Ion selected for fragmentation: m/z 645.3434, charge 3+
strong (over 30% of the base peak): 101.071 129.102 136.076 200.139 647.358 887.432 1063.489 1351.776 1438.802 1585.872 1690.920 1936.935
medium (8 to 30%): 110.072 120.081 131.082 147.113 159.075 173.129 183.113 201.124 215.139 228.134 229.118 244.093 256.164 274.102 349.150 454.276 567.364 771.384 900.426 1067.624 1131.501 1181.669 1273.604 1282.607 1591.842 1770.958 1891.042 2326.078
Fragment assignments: nothing assigned
Potential peptides: no reliable match

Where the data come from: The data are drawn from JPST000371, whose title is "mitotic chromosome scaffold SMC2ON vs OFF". The material is from Gallus gallus. Sample details: material: mitotic chromosome scaffold; silac mix: SMC2 on versus SMC2 off. Proteins were cut into peptides with trypsin. Spectra from LTQ Orbitrap Velos.